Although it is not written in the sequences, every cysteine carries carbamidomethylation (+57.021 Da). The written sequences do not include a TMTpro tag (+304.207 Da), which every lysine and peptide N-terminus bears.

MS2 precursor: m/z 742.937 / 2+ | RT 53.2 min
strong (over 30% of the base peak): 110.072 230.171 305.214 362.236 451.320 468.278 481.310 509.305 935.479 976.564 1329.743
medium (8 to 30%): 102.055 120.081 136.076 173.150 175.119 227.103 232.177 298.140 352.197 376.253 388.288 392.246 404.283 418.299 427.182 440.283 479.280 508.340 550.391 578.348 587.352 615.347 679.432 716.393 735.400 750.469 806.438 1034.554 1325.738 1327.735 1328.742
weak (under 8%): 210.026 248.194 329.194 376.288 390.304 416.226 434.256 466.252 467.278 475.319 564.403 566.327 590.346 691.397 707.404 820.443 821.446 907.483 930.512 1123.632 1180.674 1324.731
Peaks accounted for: 451.320 is y1 | 550.391 is y2 | 679.432 is y3 | 750.469 is y4 | 976.564 is y6 | 1123.632 is y7 | 362.236 is b1 | 509.305 is b2 | 735.400 is b4 | 806.438 is b5 | 935.479 is b6 | 1034.554 is b7 | 481.310 is a2 | 707.404 is a4 | 907.483 is a6 | 298.140 is int PEA | 427.182 is int PEAE | 102.055 is imm E | 120.081 is imm F | 305.214 is whole tag
Peptide call: GFPEAEVK
Certainty: secure
Other contenders: none in contention
Modifications: only the fixed ones
Monoisotopic mass: 1483.8532 Da
Precursor neutral mass: 1483.859 Da
Order not fixed by the main ion series: P3-E4

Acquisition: The specimen is from Arabidopsis thaliana. Recorded for this sample: material: seedlings; medium: MS solid medium. Protease: trypsin. Spectra were acquired by HCD fragmentation; the instrument was Q Exactive HF.